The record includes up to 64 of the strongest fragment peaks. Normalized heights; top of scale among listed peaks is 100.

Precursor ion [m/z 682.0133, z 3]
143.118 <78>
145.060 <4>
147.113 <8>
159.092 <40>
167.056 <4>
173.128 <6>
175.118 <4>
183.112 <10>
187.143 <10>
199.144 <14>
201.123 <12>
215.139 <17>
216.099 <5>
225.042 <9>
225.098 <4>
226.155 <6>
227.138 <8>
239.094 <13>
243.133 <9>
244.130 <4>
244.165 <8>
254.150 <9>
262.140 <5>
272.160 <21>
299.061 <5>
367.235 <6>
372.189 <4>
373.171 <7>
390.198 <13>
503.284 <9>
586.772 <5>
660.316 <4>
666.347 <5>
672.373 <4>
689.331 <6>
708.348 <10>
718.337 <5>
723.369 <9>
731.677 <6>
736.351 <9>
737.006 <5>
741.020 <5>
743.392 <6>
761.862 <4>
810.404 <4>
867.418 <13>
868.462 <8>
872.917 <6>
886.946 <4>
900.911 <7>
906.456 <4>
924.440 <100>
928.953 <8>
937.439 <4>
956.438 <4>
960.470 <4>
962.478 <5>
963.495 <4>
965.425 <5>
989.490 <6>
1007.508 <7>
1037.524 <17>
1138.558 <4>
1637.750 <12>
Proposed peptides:
#1 [Carbamidomethyl]-ITIDKDYTIGGSGYLQDK, probability 0.70
Observed mass: 2043.018 Da
Assigned peaks:
143.118 <78> a1
145.060 <4> int(GS)
147.113 <8> y1
159.092 <40> unknown
167.056 <4> unknown
173.128 <6> unknown
175.118 <4> unknown
183.112 <10> unknown
187.143 <10> int(TI-CO)
199.144 <14> unknown
201.123 <12> unknown
215.139 <17> int(TI)
216.099 <5> unknown
225.042 <9> unknown
225.098 <4> unknown
226.155 <6> unknown
227.138 <8> unknown
239.094 <13> unknown
243.133 <9> unknown
244.130 <4> y2-H2O
244.165 <8> a2
254.150 <9> b2-H2O
262.140 <5> y2
272.160 <21> b2
299.061 <5> unknown
367.235 <6> b3-H2O
372.189 <4> y3-H2O
373.171 <7> y3-NH3
390.198 <13> y3
503.284 <9> y4
586.772 <5> unknown
660.316 <4> unknown
666.347 <5> y5
672.373 <4> unknown
689.331 <6> unknown
708.348 <10> unknown
718.337 <5> unknown
723.369 <9> y6
731.677 <6> unknown
736.351 <9> unknown
737.006 <5> unknown
741.020 <5> unknown
743.392 <6> b6
761.862 <4> unknown
810.404 <4> y7
867.418 <13> y8
868.462 <8> unknown
872.917 <6> unknown
886.946 <4> y16 2+
900.911 <7> unknown
906.456 <4> b7
924.440 <100> y9
928.953 <8> y17-NH3 2+
937.439 <4> unknown
956.438 <4> unknown
960.470 <4> unknown
962.478 <5> unknown
963.495 <4> unknown
965.425 <5> unknown
989.490 <6> b8-H2O
1007.508 <7> b8
1037.524 <17> y10
1138.558 <4> y11
1637.750 <12> unknown

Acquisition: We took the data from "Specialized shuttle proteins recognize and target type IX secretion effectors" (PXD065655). The sample was prepared from Flavobacterium johnsoniae. Sample details: strain: CJ1827 (streptomycin-resistant derivative of ATCC 17061); material: cell lysate; medium: Casitone Yeast Extract (CYE); extract: anti-GFP co-immunoprecipitation after DSSO cross-linking. Cleavage enzyme: trypsin. Measurements were performed with Q Exactive Plus as the instrument. Fragment m/z values are singly charged equivalents where a charge could be assigned, and as recorded otherwise.